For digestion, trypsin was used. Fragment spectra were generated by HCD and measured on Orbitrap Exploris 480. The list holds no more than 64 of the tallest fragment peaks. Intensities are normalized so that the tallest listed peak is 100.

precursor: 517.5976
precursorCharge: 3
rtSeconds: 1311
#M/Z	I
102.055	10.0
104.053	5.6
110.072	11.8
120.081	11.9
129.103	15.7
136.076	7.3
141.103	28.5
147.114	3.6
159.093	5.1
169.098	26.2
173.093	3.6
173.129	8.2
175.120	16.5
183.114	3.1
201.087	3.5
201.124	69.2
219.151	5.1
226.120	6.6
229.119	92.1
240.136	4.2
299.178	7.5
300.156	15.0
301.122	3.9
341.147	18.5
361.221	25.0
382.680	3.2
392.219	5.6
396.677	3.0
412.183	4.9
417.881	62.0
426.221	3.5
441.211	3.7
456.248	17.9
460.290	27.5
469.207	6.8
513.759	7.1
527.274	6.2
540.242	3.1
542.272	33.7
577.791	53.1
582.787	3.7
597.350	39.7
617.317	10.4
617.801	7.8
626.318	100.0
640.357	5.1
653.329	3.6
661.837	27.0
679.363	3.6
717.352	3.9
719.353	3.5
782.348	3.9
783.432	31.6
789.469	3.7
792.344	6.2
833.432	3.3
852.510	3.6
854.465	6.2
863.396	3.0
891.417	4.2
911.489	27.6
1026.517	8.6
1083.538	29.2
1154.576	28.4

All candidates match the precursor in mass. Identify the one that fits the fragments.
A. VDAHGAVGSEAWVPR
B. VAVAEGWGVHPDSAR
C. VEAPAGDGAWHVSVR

Choose C, VEAPAGDGAWHVSVR. b and y ions matched: 1 for A, 2 for B and 20 for C.

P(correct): 0.99
Peak labels:
626.318 → y12++
229.119 → b2+
201.124 → a2+
417.881 → y12+++
577.791 → y11++
597.350 → y5+
542.272 → y10++
783.432 → y6+
1083.538 → y10+
141.103 → AP-CO internal
1154.576 → y11+
911.489 → y8+
460.290 → y4+
661.837 → y13++
169.098 → AP internal
361.221 → y3+
341.147 → PAGD internal
456.248 → y8++
175.120 → y1+
300.156 → b3+
110.072 → Imm-H
617.317 → y12-H2O++
102.055 → Imm-E
1026.517 → y9+
617.801 → y12-NH3++
299.178 → y5++
513.759 → y9++
469.207 → PAGDGA internal
226.120 → PAG internal
854.465 → y7+
392.219 → y6++
159.093 → Imm-W
240.136 → APA internal
717.352 → y14-H2O++
653.329 → y13-NH3++
173.093 → EA-CO internal
201.087 → EA internal